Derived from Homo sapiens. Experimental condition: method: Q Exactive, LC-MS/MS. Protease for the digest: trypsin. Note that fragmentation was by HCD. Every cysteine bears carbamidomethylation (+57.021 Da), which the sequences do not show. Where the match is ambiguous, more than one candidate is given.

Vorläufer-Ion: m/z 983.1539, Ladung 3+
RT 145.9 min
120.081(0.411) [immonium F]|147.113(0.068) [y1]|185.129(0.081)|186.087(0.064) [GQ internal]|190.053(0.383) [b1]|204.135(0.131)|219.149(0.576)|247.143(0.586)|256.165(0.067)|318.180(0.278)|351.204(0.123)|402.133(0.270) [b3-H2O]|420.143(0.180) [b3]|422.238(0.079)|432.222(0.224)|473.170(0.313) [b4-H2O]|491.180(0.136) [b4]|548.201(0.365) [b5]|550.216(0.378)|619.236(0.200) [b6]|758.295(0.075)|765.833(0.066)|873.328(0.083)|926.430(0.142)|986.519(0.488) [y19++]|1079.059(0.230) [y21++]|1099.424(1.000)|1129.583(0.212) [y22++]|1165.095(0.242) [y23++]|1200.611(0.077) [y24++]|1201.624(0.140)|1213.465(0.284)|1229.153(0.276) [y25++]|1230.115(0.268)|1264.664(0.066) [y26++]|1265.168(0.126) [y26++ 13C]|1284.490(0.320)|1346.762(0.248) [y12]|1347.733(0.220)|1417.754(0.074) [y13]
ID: [+42.0106]-M[+15.9949]ETAGAATGQPASGLEAPGSTNDRLFLVK [90%]
Modified residues: acetylation on the N-terminus and oxidation on M1
Chemical formula: C125H203N35O45S
Calculated monoisotopic mass: 2946.4393 Da
Error: +0.2 ppm
Explained intensity: 46%
Protein's organism: Homo sapiens
Residues the ladder does not order: E2-T3, G9-Q10, P11-E16, P18-V28